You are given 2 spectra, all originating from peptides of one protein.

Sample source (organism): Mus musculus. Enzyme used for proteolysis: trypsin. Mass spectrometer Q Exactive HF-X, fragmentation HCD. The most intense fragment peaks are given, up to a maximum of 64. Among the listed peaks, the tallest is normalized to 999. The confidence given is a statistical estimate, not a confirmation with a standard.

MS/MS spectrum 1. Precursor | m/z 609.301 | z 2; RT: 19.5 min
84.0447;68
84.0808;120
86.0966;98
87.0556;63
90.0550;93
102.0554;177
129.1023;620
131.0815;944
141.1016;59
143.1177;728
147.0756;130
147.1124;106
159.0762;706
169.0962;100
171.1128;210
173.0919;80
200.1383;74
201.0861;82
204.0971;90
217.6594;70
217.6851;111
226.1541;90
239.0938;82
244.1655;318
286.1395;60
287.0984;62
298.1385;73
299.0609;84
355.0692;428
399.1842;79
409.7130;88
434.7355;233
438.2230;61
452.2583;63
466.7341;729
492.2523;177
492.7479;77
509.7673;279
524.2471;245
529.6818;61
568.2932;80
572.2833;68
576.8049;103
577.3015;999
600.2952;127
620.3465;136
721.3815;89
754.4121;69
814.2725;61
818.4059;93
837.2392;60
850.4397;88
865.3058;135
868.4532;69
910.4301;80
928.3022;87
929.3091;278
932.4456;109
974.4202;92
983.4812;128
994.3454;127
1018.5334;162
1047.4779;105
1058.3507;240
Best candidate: GIN(deam)GGPSRM(ox)SPK - fairly high; or GIN(deam)GGP(ox)SRMSPK - very low
Peaks accounted for, assuming the first:
84.0447;68 unknown
84.0808;120 imm. K-NH3
86.0966;98 imm. L/I
87.0556;63 unknown
90.0550;93 unknown
102.0554;177 unknown
129.1023;620 y1-H2O
131.0815;944 unknown
141.1016;59 unknown
143.1177;728 a2
147.0756;130 unknown
147.1124;106 y1
159.0762;706 unknown
169.0962;100 unknown
171.1128;210 b2
173.0919;80 unknown
200.1383;74 unknown
201.0861;82 unknown
204.0971;90 unknown
217.6594;70 unknown
217.6851;111 unknown
226.1541;90 y2-H2O
239.0938;82 unknown
244.1655;318 y2
286.1395;60 b3
287.0984;62 unknown
298.1385;73 unknown
299.0609;84 unknown
355.0692;428 unknown
399.1842;79 unknown
409.7130;88 y7(2+)
434.7355;233 y9-CH4SO(2+)
438.2230;61 y8(2+)
452.2583;63 unknown
466.7341;729 y9(2+)
492.2523;177 unknown
492.7479;77 unknown
509.7673;279 unknown
524.2471;245 y10(2+)
529.6818;61 unknown
568.2932;80 unknown
572.2833;68 unknown
576.8049;103 unknown
577.3015;999 precursor-CH4SO(2+)
600.2952;127 precursor-H2O(2+)
620.3465;136 unknown
721.3815;89 unknown
754.4121;69 unknown
814.2725;61 unknown
818.4059;93 unknown
837.2392;60 unknown
850.4397;88 unknown
865.3058;135 unknown
868.4532;69 unknown
910.4301;80 b10-CH4SO
928.3022;87 unknown
929.3091;278 unknown
932.4456;109 unknown
974.4202;92 unknown
983.4812;128 unknown
994.3454;127 unknown
1018.5334;162 unknown
1047.4779;105 y10
1058.3507;240 unknown

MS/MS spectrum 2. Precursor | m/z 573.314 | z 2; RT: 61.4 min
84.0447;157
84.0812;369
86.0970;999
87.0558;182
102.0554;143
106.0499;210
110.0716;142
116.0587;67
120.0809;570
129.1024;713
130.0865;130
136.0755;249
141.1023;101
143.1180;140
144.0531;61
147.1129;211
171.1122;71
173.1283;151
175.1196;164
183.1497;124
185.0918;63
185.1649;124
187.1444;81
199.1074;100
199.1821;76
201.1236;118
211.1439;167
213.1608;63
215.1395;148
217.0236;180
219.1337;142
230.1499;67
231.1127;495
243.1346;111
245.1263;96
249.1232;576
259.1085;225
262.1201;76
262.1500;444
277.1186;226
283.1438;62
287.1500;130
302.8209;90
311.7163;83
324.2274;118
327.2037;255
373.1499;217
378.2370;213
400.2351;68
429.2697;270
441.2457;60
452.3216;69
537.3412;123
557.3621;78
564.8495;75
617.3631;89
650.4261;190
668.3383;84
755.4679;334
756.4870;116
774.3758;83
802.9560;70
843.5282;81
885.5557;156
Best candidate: EFNPTKPLLS - high
Peaks accounted for:
84.0447;157 imm. E-H2O
84.0812;369 imm. K-NH3
86.0970;999 imm. L/I
87.0558;182 imm. N
102.0554;143 a1
106.0499;210 y1
110.0716;142 unknown
116.0587;67 unknown
120.0809;570 imm. F
129.1024;713 unknown
130.0865;130 unknown
136.0755;249 unknown
141.1023;101 unknown
143.1180;140 unknown
144.0531;61 unknown
147.1129;211 unknown
171.1122;71 unknown
173.1283;151 unknown
175.1196;164 unknown
183.1497;124 unknown
185.0918;63 unknown
185.1649;124 unknown
187.1444;81 unknown
199.1074;100 unknown
199.1821;76 unknown
201.1236;118 y2-H2O
211.1439;167 unknown
213.1608;63 unknown
215.1395;148 unknown
217.0236;180 unknown
219.1337;142 y2
230.1499;67 unknown
231.1127;495 unknown
243.1346;111 unknown
245.1263;96 unknown
249.1232;576 a2
259.1085;225 b2-H2O
262.1201;76 unknown
262.1500;444 unknown
277.1186;226 b2
283.1438;62 unknown
287.1500;130 unknown
302.8209;90 unknown
311.7163;83 unknown
324.2274;118 int PLL
327.2037;255 int PTK
373.1499;217 b3-H2O
378.2370;213 y7(2+)
400.2351;68 unknown
429.2697;270 y4
441.2457;60 int NPTK
452.3216;69 int KPLL
537.3412;123 int PTKPL
557.3621;78 y5
564.8495;75 unknown
617.3631;89 unknown
650.4261;190 int PTKPLL
668.3383;84 unknown
755.4679;334 y7
756.4870;116 unknown
774.3758;83 unknown
802.9560;70 unknown
843.5282;81 unknown
885.5557;156 unknown

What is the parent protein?
Ataxin-2-like protein (Atxn2l, Q7TQH0).

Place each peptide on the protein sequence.
GINGGPSRMSPK (398-409), EFNPTKPLLS (668-677).

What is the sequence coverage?
2% of the protein: 22 of 1049 residues.